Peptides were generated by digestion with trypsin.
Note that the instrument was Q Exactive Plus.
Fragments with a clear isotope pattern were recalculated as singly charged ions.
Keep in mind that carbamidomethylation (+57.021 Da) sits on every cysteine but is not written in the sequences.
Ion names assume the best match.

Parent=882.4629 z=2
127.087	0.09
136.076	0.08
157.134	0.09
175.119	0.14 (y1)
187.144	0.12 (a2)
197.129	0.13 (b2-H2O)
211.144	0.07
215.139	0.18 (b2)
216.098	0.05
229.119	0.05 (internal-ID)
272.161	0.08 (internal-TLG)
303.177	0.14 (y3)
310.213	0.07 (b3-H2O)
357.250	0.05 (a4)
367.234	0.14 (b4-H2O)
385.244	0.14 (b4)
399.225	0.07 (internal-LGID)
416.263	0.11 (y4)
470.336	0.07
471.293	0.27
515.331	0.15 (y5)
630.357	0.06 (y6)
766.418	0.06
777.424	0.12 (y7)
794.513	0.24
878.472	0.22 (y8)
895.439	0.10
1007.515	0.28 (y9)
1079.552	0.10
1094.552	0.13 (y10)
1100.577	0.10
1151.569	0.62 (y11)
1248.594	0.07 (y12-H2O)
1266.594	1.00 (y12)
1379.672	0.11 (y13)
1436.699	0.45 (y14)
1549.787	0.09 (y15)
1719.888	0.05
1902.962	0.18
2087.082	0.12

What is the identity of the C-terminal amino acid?
R, that is, arginine.

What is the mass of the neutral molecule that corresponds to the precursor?
1762.911 Da; that is (m/z − 1.00728) times 2.

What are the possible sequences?
LTLGIDGSETFDVLGAR
Confidence: near certain, 99%

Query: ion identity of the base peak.
The identity of the m/z 1266.594 peak is y12: the last 12 residues (DGSETFDVLGAR), charge 1+.

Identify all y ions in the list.
y1, y3, y4, y5, y6, y7, y8, y9, y10, y11, y12, y13, y14 and y15.